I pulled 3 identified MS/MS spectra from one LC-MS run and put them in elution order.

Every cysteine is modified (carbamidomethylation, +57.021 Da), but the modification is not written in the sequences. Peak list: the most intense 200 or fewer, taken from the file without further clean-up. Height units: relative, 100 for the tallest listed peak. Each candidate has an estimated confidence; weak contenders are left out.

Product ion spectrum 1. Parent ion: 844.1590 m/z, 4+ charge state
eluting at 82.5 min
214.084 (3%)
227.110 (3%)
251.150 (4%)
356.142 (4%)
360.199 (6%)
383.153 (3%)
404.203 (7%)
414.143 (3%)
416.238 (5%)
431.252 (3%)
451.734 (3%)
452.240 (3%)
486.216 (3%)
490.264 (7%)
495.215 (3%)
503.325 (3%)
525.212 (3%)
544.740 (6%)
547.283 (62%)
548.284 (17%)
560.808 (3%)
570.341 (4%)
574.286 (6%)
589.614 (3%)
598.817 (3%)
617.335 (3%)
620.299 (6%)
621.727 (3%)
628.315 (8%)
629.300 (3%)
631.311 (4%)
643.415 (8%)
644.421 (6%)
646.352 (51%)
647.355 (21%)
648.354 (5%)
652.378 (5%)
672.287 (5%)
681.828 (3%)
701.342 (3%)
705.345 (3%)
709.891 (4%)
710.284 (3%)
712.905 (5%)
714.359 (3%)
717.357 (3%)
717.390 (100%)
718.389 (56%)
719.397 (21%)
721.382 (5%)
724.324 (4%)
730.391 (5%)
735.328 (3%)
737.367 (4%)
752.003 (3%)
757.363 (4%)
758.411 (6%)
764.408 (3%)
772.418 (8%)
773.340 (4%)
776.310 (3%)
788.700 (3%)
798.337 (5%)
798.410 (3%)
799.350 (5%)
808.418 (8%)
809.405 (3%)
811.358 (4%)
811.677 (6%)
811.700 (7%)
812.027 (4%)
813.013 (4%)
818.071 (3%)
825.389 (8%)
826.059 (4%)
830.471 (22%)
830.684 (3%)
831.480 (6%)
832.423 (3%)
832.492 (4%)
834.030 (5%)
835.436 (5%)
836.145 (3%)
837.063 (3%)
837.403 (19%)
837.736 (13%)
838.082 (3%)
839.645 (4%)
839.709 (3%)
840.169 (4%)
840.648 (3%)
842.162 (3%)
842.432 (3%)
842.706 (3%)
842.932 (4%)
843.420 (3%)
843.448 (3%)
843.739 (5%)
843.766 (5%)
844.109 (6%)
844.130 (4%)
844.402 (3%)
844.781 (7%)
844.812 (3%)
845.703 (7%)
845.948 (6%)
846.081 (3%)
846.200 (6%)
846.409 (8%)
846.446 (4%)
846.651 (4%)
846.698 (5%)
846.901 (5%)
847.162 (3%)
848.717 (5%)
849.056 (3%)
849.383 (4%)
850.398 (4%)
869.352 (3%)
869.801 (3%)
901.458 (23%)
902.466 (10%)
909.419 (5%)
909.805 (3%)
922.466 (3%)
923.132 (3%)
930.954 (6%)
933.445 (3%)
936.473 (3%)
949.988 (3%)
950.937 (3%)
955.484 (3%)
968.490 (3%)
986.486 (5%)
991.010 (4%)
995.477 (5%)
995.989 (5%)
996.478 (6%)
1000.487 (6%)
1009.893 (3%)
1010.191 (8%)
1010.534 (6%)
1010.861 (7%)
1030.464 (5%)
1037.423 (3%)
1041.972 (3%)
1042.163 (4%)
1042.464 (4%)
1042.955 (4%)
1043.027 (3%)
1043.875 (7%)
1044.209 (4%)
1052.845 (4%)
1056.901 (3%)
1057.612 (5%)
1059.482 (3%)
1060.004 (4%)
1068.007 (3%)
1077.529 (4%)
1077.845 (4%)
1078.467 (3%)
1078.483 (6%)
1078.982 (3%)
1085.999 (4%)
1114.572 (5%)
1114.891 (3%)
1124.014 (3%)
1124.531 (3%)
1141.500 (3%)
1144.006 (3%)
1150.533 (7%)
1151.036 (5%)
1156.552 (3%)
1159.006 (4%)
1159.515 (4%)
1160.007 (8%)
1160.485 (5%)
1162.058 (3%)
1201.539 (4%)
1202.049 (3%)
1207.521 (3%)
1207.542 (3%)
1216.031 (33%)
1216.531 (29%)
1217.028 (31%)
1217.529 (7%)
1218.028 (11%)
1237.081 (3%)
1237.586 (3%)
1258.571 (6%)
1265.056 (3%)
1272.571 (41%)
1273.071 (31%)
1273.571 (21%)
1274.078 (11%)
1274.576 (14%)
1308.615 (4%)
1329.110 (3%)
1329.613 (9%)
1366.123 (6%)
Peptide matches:
- GSAGELKLEPEEQEDM(ox)WHAYNLIAVGDSLR, 0.85
- GSAGELKLEP(ox)EEQEDMWHAYNLIAVGDSLR, 0.05
Theoretical neutral mass: 3372.5932 Da | Stretches of unproven order: G1-Y20, D27-R30
Assignments for the first candidate: 356.142: internal EPE | 490.264: y4 | 547.283: y5 | 548.284: y5 isotope | 646.352: y6 | 647.355: y6 isotope | 648.354: y6 2nd isotope | 717.390: y7 | 718.389: y7 isotope | 719.397: y7 2nd isotope | 830.471: y8 | 831.480: y8 isotope | 839.645: prec-H2O++++ | 848.717: b22+++ | 849.056: b22+++ isotope | 1159.006: b20++ | 1159.515: b20++ isotope | 1160.007: b20++ 2nd isotope | 1207.521: b21-NH3++ | 1216.031: b21++ | 1216.531: b21++ isotope | 1217.028: b21++ 2nd isotope | 1217.529: b21++ 3rd isotope | 1272.571: b22++ | 1273.071: b22++ isotope | 1273.571: b22++ 2nd isotope | 1274.078: b22++ 3rd isotope | 1329.110: b23++ | 1329.613: b23++ isotope

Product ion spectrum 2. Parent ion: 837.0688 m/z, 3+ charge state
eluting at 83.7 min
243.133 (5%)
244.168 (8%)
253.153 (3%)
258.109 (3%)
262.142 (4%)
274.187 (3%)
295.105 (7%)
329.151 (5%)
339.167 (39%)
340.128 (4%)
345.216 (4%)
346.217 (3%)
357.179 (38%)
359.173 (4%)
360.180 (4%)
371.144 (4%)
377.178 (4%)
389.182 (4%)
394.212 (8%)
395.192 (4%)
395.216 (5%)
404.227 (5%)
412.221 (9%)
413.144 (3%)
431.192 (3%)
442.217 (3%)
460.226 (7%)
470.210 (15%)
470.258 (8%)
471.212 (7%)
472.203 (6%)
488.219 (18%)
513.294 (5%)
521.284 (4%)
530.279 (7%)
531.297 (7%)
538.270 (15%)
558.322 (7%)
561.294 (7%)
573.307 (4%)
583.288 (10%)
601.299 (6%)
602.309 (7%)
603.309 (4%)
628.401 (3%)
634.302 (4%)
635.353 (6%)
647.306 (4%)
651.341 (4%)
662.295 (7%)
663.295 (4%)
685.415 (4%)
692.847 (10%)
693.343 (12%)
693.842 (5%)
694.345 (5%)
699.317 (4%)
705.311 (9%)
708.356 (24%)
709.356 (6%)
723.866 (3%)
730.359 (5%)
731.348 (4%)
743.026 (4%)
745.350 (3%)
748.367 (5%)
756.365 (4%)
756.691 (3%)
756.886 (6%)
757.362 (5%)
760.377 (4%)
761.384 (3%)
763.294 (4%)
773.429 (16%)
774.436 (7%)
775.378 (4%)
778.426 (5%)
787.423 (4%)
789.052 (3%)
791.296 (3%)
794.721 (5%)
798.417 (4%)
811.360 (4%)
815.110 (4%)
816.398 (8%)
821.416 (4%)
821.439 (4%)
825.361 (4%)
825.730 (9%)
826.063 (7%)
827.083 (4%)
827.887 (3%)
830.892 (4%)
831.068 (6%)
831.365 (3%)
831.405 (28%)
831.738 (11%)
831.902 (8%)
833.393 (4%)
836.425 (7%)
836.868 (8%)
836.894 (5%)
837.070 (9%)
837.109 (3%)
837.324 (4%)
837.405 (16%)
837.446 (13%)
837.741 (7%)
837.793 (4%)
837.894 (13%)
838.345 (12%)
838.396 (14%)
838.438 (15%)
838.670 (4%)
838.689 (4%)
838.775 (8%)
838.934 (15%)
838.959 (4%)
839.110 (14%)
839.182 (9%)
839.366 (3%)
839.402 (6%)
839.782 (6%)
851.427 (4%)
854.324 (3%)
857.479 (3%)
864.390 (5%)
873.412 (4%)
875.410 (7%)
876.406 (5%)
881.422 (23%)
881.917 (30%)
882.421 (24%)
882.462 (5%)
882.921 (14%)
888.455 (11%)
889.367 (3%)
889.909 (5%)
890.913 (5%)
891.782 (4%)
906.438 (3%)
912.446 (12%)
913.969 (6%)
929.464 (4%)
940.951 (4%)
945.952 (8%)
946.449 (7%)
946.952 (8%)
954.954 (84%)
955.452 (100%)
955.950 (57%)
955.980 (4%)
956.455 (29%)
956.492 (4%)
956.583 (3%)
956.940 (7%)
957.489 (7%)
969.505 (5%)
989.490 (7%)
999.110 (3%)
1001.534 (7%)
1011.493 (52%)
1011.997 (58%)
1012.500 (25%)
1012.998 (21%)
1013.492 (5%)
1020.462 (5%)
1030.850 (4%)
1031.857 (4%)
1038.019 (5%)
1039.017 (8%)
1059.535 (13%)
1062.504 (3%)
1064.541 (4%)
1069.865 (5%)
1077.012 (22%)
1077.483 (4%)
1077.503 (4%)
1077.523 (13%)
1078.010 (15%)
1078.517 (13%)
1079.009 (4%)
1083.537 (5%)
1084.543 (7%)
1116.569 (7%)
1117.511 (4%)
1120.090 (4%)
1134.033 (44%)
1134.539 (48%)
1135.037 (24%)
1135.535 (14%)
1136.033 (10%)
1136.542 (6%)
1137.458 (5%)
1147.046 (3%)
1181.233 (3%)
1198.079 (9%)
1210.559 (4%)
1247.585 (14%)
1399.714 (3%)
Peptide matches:
- ELNMIFTFEHMDLDGGKWTPK, 0.99
Theoretical neutral mass: 2508.1818 Da | Stretches of unproven order: E1-L2, G15-K17, P20-K21
Assignments: 243.133: b2 | 244.168: y2 | 339.167: b3-H2O | 345.216: y3 | 357.179: b3 | 359.173: internal LNM | 470.210: b4-H2O | 471.212: b4-H2O isotope | 488.219: b4 | 531.297: y4 | 573.307: a5 | 583.288: b5-H2O | 601.299: b5 | 692.847: y12++ | 693.343: y12++ isotope | 693.842: y12++ 2nd isotope | 694.345: y12++ 3rd isotope | 730.359: b6-H2O | 731.348: b6-NH3 | 748.367: b6 | 757.362: y13++ | 773.429: y7 | 774.436: y7 isotope | 811.360: b13++ | 830.892: y14++ | 831.068: prec-H2O+++ | 831.405: prec-NH3+++ | 831.738: prec-NH3+++ isotope | 837.070: prec+++ | 837.405: prec+++ isotope | 837.741: prec+++ 2nd isotope | 881.422: y15++ | 881.917: y15++ isotope | 882.421: y15++ 2nd isotope | 882.921: y15++ 3rd isotope | 888.455: y8 | 945.952: y16-H2O++ | 946.449: y16-H2O++ isotope | 946.952: y16-H2O++ 2nd isotope | 954.954: y16++ | 955.452: y16++ isotope | 955.950: y16++ 2nd isotope | 956.455: y16++ 3rd isotope | 1001.534: y9 | 1011.493: y17++ | 1011.997: y17++ isotope | 1012.500: y17++ 2nd isotope | 1012.998: y17++ 3rd isotope | 1077.012: y18++ | 1077.523: y18++ isotope | 1116.569: y10 | 1134.033: y19++ | 1134.539: y19++ isotope | 1135.037: y19++ 2nd isotope | 1135.535: y19++ 3rd isotope | 1247.585: y11

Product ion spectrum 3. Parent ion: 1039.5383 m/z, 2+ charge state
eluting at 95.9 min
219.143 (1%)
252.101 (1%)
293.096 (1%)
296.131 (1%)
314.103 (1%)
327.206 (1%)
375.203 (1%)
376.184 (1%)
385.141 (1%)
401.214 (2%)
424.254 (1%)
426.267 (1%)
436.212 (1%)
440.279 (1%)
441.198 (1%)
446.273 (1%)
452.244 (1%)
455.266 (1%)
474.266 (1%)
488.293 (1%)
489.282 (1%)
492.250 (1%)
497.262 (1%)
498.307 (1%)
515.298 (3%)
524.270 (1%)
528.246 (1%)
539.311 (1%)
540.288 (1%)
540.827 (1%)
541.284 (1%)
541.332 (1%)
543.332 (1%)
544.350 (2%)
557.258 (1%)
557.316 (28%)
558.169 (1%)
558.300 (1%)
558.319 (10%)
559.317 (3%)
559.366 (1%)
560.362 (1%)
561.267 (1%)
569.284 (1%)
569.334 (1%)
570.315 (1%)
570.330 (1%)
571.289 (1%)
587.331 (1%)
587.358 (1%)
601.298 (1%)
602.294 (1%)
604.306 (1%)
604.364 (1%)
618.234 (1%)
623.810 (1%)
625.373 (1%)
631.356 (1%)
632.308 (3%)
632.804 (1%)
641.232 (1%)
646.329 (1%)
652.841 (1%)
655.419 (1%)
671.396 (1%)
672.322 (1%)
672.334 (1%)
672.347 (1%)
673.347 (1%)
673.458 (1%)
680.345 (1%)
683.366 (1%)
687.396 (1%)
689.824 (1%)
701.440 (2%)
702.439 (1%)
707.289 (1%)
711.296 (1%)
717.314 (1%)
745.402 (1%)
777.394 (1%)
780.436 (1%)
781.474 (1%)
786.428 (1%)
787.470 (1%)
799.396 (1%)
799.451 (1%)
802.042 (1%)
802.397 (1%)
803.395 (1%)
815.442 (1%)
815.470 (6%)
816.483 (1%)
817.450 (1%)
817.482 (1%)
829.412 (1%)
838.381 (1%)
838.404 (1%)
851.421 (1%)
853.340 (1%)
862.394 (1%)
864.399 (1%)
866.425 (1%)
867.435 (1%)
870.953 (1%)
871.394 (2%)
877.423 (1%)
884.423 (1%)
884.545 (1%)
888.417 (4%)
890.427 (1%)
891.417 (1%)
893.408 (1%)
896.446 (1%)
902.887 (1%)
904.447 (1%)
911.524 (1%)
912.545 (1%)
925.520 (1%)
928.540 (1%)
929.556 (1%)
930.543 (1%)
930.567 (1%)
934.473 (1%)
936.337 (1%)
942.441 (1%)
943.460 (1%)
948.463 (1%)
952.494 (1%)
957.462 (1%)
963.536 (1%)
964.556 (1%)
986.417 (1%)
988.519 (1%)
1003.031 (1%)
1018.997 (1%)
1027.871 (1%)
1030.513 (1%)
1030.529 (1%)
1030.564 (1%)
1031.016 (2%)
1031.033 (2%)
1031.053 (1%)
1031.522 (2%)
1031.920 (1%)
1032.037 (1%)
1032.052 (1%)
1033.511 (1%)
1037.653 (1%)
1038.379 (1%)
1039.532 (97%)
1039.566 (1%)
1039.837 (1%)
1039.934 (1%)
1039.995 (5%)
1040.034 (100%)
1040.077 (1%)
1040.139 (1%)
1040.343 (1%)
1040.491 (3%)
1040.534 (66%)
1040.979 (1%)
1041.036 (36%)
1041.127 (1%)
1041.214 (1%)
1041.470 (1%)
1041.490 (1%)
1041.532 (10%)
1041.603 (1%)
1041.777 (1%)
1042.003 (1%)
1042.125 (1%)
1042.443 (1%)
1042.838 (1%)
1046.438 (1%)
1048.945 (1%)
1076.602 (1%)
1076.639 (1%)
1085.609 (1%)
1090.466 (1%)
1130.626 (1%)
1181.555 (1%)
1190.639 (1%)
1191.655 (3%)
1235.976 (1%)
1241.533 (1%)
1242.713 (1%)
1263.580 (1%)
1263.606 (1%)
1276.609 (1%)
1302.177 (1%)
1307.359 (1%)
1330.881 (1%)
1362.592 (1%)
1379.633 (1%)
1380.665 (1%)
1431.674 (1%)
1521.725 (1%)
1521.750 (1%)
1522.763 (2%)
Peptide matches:
- FVLNLLDLFDSEDPRER, 0.90
Theoretical neutral mass: 2077.0480 Da | Stretches of unproven order: F1-N4, F9-D10, S11-E12, P14-E16
Assignments: 327.206: internal VLN | 474.266: b4 | 539.311: y4-H2O | 540.288: y4-NH3 | 557.316: y4 | 558.319: y4 isotope | 559.366: a5 | 569.334: b5-H2O | 570.330: b5-NH3 | 587.358: b5 | 632.308: y10++ | 632.804: y10++ isotope | 672.347: y5 | 689.824: y11++ | 787.470: a7 | 815.470: b7 | 851.421: y14-NH3++ | 871.394: y7-NH3 | 888.417: y7 | 911.524: b8-NH3 | 928.540: b8 | 943.460: b16-H2O++ | 952.494: b16++ | 986.417: y8-NH3 | 1030.529: prec-H2O++ | 1031.016: prec-NH3++ | 1031.033: prec-H2O++ isotope | 1031.522: prec-NH3++ isotope | 1039.532: prec++ | 1190.639: b10 | 1263.580: y10 | 1521.750: b13

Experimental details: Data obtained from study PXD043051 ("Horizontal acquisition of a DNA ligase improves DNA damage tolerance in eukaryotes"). Taxon: Adineta vaga. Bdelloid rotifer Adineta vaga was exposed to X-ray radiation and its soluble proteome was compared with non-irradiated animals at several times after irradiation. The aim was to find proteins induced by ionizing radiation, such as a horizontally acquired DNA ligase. The sample: material: whole animal soluble protein extract. Peptides were produced with trypsin as the protease. The peptides were measured on timsTOF Pro.